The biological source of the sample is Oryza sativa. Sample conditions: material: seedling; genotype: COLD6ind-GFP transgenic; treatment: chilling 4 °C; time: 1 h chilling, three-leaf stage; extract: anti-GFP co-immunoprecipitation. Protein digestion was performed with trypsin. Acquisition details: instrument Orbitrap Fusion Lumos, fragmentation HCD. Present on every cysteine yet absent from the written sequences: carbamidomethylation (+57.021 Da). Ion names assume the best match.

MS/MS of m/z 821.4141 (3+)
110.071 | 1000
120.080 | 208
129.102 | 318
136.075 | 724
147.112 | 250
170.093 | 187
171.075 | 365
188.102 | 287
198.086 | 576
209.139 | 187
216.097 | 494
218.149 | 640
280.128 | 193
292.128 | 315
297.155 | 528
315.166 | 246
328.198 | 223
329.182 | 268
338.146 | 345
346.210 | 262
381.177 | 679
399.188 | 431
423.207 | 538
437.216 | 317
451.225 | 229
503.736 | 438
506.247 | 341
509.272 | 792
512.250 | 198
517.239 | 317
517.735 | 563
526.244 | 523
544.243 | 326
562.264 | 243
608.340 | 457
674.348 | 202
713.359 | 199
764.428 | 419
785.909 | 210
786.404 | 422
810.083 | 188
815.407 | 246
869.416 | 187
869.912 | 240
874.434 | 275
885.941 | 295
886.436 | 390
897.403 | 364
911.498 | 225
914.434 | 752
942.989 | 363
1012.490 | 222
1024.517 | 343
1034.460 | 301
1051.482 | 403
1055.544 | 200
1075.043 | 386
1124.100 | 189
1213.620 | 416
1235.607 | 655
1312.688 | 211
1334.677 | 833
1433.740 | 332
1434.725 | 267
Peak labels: imm. H at 110.071, imm. F at 120.080, y1-H2O at 129.102, imm. Y at 136.075, y1 at 147.112, a2 at 188.102, b2-H2O at 198.086, b2 at 216.097, y2 at 218.149, internal-YQ at 292.128, b3-H2O at 297.155, b3 at 315.166, y3-H2O at 328.198, y3-NH3 at 329.182, y3 at 346.210, b4-NH3 at 399.188, y4 at 509.272, b9-H2O^2+ at 517.239, b9-NH3^2+ at 517.735, b9^2+ at 526.244, y5 at 608.340, b6-H2O at 674.348, y7 at 764.428, prec-H2O^3+ at 815.407, b17-H2O^2+ at 869.416, b17-NH3^2+ at 869.912, y17^2+ at 885.941, y17^2+ iso1 at 886.436, b8-NH3 at 897.403, y8 at 911.498, b9-NH3 at 1034.460, b9 at 1051.482, y10 at 1055.544, y12 at 1213.620, y13 at 1312.688
Top hit: QSVTYIAEHVVGTGSFGVVYQAK with a sodium ion in place of a proton (+21.982 Da) (unlocalised)
Assignment confidence: good, 90%
Source protein: non-specific serine/threonine protein kinase (Os03g0841800, Q0DLX0) | Location: 82-104 | Neutral mass: 2461.220 Da